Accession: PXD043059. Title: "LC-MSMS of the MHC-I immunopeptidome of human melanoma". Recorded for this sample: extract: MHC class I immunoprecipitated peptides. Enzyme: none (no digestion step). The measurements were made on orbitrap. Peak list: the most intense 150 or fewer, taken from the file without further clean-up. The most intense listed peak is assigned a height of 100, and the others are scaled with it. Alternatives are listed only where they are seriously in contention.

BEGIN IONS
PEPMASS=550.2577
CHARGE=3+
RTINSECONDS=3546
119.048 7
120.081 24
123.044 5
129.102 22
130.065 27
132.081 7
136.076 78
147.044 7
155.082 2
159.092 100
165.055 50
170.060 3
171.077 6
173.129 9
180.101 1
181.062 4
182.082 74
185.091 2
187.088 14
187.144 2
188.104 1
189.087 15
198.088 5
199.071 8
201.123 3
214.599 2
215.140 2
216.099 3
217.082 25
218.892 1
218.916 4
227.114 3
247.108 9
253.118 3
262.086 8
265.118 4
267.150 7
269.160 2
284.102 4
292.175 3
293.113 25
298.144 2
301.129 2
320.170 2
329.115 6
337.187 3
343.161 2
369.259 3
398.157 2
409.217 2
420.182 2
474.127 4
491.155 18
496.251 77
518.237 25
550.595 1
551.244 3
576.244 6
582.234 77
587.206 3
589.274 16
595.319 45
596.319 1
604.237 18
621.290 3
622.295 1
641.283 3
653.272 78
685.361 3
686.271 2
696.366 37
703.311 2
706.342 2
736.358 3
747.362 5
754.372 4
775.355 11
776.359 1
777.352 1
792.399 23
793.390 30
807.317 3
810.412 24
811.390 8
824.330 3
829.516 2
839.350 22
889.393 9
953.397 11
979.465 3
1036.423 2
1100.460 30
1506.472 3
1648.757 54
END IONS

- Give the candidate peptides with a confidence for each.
  1) RYM(ox)DAWNTVSRAY: very strong

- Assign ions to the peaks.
  - 136.076: Imm-Y
- 159.092: Imm-W
- 173.129: int. TV-CO
- 182.082: y1
- 188.104: int. NT-CO
- 198.088: int. NT-H2O
- 201.123: int. TV
- 216.099: int. NT
- 253.118: y2
- 292.175: a2
- 301.129: int. WN
- 320.170: b2
- 409.217: y3
- 420.182: b6²⁺
- 496.251: y4
- 518.237: b4-CH4SO
- 582.234: b4
- 589.274: b5-CH4SO
- 595.319: y5
- 596.319: y5 isotope
- 653.272: b5
- 696.366: y6
- 775.355: b6-CH4SO
- 776.359: b6-CH4SO isotope
- 792.399: y7-H2O
- 793.390: y7-NH3
- 810.412: y7
- 839.350: b6
- 889.393: b7-CH4SO
- 953.397: b7
- 979.465: y8-NH3
- 1036.423: b8-H2O
- 1648.757: precursor

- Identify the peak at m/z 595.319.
  Ion: y5. m/z: 595.319. Corresponds to the last 5 residues (VSRAY), charge 1+.

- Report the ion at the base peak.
  The peak at m/z 159.092 is the ion Imm-W, which here means the immonium ion of tryptophan.

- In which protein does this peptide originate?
  Mitochondrial import inner membrane translocase subunit Tim13 (TIMM13, Q9Y5L4), residues 72 to 84.